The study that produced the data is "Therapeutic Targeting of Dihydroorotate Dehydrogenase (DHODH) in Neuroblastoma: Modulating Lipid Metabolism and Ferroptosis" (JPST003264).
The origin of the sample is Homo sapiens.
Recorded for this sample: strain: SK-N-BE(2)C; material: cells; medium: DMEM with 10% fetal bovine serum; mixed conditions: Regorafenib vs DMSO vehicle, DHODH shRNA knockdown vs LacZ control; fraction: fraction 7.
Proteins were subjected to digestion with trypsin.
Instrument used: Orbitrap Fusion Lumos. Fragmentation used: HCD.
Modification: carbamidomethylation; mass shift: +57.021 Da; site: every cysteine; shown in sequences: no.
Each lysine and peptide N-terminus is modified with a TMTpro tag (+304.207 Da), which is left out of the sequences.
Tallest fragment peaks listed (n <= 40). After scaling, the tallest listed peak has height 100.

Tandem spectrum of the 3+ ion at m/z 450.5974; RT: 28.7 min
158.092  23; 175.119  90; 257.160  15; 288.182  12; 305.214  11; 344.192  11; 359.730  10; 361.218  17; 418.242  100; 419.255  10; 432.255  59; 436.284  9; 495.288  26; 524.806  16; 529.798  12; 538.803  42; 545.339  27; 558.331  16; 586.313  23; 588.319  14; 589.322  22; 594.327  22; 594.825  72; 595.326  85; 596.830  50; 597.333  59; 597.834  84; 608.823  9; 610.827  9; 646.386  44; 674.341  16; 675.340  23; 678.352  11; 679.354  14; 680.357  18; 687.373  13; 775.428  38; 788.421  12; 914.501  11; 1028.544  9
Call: NRETIASVR
Posterior probability: 0.99
Runners-up: -
Modifications: only the fixed ones | Calculated monoisotopic mass: 1348.7748 Da | Explained intensity: 42% | Taxon: Homo sapiens
Fragment matches: 175.12 -> y1, 432.26 -> y4, 646.39 -> y6, 538.80 -> b7²⁺, 775.43 -> y7, 545.34 -> y5, 495.29 -> b6²⁺, 158.09 -> y1-NH3, 361.22 -> y3, 558.33 -> b2-NH3, 257.16 -> y2-NH3, 687.37 -> b3-NH3, 529.80 -> b7-H2O²⁺, 788.42 -> b4-NH3, 288.18 -> b2²⁺, 914.50 -> y8-NH3, 344.19 -> y3-NH3, 305.21 -> intact tag, 419.26 -> b1